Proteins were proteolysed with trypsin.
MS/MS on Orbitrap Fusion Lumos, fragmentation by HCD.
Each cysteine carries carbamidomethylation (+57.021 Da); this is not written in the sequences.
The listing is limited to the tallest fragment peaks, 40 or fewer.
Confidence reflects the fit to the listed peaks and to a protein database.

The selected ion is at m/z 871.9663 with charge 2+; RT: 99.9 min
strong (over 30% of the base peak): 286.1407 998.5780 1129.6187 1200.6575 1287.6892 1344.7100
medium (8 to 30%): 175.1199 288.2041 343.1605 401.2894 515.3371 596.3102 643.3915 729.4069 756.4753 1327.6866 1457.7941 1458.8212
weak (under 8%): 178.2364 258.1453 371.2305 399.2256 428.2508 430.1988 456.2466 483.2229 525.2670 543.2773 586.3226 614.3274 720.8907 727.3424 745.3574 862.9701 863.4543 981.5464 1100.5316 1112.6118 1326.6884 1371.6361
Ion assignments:
- y12, 1344.7100
- y9, 1129.6187
- b3, 286.1407
- y8, 998.5780
- y10, 1200.6575
- y11, 1287.6892
- y5, 643.3915
- y4, 515.3371
- y6, 756.4753
- y1, 175.1199
- y2, 288.2041
- y13++, 729.4069
- y12-NH3, 1327.6866
- y13, 1457.7941
- y3, 401.2894
- b7-H2O, 596.3102
- y8-NH3, 981.5464
- y12-H2O, 1326.6884
- a3, 258.1453
- a4, 371.2305
- a5, 428.2508
- b4, 399.2256
- b8-H2O, 727.3424
- b8, 745.3574
- b6-H2O, 525.2670
- precursor-NH3++, 863.4543
- b5, 456.2466
- y13-NH3++, 720.8907
- precursor-H2O++, 862.9701
- b6, 543.2773
Top candidate: GDILGSAMQNLQNLLR [secure, 99%]
Modifications: none
Chemical formula: C73H127N23O24S
Calculated monoisotopic mass: 1741.9145 Da
Mass error: +2.0 ppm
Explained intensity: 90%
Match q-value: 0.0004
Neutral mass: 1741.918 Da
Residues whose order the peaks leave open: G1-I3, Q9-N10